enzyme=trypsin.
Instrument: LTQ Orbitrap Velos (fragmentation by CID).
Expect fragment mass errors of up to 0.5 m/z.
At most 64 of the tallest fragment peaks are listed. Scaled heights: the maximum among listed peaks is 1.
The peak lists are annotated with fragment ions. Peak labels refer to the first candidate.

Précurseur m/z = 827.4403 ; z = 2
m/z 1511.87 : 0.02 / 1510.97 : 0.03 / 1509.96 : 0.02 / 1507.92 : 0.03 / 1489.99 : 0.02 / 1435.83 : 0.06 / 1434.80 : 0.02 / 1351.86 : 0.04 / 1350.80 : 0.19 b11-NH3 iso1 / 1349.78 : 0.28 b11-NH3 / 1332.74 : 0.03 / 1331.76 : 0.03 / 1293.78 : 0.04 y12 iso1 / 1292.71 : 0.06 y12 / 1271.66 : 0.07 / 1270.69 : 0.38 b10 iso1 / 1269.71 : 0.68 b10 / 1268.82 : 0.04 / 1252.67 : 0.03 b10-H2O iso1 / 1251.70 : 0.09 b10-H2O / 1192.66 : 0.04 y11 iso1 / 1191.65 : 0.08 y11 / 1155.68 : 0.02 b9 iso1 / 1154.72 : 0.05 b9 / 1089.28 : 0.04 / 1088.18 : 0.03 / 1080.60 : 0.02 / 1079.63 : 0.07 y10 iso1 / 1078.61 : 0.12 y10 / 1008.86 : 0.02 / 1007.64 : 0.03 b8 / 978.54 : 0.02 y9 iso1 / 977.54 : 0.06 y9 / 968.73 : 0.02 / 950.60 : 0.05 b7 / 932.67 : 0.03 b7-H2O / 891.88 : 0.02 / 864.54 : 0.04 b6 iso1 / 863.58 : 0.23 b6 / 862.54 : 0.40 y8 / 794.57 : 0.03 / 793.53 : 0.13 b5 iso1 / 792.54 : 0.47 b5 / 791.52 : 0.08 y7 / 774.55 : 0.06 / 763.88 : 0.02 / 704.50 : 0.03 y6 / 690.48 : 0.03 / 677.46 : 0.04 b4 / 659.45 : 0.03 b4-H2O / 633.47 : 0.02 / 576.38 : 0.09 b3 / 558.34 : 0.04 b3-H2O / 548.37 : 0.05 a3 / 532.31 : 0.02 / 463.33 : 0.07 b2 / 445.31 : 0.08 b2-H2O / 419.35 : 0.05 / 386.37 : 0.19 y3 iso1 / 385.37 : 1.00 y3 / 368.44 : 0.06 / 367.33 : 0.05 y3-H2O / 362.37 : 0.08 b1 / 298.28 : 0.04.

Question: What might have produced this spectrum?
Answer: [+304.2054]-GTITDASGFDPLR (prob. 99%)

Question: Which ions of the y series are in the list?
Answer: y3, y6, y7, y8, y9, y10, y11 and y12.

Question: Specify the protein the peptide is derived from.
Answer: Annexin (Anxa11, F7FLB7, Rattus norvegicus), residues 293 to 305.